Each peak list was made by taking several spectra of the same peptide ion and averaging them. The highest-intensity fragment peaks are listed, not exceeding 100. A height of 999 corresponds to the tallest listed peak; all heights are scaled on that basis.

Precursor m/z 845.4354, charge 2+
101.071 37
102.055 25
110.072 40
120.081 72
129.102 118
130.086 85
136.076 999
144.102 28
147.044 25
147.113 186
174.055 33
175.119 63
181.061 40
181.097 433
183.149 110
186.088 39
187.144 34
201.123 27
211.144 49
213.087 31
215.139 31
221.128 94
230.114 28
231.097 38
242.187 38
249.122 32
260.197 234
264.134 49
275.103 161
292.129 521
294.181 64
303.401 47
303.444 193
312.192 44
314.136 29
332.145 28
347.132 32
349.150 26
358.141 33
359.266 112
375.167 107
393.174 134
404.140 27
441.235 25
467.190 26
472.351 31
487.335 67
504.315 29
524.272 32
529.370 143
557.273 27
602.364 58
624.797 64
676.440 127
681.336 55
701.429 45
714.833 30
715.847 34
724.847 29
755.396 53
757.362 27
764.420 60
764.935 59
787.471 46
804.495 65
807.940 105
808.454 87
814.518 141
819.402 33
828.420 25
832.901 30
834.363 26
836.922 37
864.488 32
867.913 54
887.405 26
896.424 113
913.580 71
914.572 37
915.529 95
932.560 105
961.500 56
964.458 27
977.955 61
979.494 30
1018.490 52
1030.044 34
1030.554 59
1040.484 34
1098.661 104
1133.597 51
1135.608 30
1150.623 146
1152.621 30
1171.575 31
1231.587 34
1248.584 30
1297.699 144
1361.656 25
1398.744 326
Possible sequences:
1. YQTFW[Dioxidation]QQFGLVLK, probability 99%
PTMs: dioxidation on W5; Elemental formula: C82H116N18O21; Matched intensity: 55%; Protein: Chaperone protein HtpG (htpG, P0A6Z3); Protein positions: 371-383; Organism: Escherichia coli; Residues whose order the peaks leave open: Y1-Q2
Peak annotations:
- Imm-Q, 101.071
- Imm-F, 120.081
- y(1)-H2O, 129.102
- y(1)-NH3, 130.086
- Imm-Y, 136.076
- y(1), 147.113
- internal-TF-CO, 221.128
- internal-QT, 230.114
- y(2)-H2O, 242.187
- internal-TF, 249.122
- y(2), 260.197
- a(2), 264.134
- b(2)-NH3, 275.103
- b(2), 292.129
- internal-W[Dioxidation]Q, 347.132
- y(3), 359.266
- b(3)-H2O, 375.167
- b(3), 393.174
- internal-TFW[Dioxidation], 467.190
- y(4), 472.351
- y(5), 529.370
- y(6), 676.440
- y(12)-NH3²⁺, 755.396
- y(7)-NH3, 787.471
- y(7), 804.495
- precursor-NH3²⁺, 836.922
- y(8)-NH3, 915.529
- y(8), 932.560
- y(9)-NH3, 1133.597
- y(9), 1150.623
- y(10), 1297.699
- y(11), 1398.744

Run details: The biological source of the sample is Escherichia coli. Fragmentation: HCD.